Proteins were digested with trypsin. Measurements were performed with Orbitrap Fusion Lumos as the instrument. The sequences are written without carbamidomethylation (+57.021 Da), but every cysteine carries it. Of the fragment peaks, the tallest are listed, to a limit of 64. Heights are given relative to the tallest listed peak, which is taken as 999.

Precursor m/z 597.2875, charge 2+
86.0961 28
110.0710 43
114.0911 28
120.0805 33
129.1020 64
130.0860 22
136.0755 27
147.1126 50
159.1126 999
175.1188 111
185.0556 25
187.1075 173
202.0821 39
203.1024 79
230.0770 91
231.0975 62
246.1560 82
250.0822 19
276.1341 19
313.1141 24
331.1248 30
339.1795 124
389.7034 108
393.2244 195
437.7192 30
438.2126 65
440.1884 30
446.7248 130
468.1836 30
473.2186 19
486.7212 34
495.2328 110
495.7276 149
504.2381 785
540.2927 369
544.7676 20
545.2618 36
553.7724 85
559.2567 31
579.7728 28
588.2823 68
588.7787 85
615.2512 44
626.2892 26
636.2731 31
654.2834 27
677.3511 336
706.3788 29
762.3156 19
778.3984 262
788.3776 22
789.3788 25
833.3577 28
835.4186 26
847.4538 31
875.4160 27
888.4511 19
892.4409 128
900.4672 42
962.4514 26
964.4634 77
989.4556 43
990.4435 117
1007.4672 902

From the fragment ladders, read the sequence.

Precursor: m/z 597.2875; charge: 2+; neutral mass: 1192.560 Da.

Take water plus a proton (19.018) as the start and read the y series from the C-terminus:
y1 175.1188: +156.1010 = R
y2 246.1560: +71.0372 = A
y3 393.2244: +147.0684 = F
y4 540.2927: +147.0683 = F
y5 677.3511: +137.0584 = H
y6 778.3984: +101.0473 = T
y7 892.4409: +114.0425 = N
y8 1007.4672: +115.0263 = D
Mass difference, last y ion to MH+: 186.10 = tentatively S + V, order unknown

b ions read from the N-terminal end; the starting point is a proton (1.007):
b2 187.1075: +186.1002 = tentatively S + V, order unknown
b ion 654.2834: +467.1759 = residues left unassigned

Sequence with mass gaps: (186.1002 Da)DNTHFFAR.

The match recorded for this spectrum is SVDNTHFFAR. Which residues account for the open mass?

Gap 186.1002 -> SV (186.100)
Whole peptide: calculated 1192.563 Da, measured 1192.560.

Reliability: secure, 99%
Ion assignments:
175.1188  y1
246.1560  y2
393.2244  y3
540.2927  y4
677.3511  y5
339.1795  y5++
778.3984  y6
389.7034  y6++
892.4409  y7
446.7248  y7++
1007.4672  y8
504.2381  y8++
553.7724  y9++
187.1075  b2
654.2834  b6
875.4160  y7-NH3
437.7192  y7-H2O++
438.2126  y7-NH3++
989.4556  y8-H2O
990.4435  y8-NH3
495.2328  y8-H2O++
495.7276  y8-NH3++
544.7676  y9-H2O++
545.2618  y9-NH3++
636.2731  b6-H2O
159.1126  a2
626.2892  a6
588.2823  parent-H2O++
588.7787  parent-NH3++
202.0821  internal DN-CO
230.0770  internal DN
313.1141  internal DNT-H2O
331.1248  internal DNT
468.1836  internal DNTH
110.0710  immonium H
120.0805  immonium F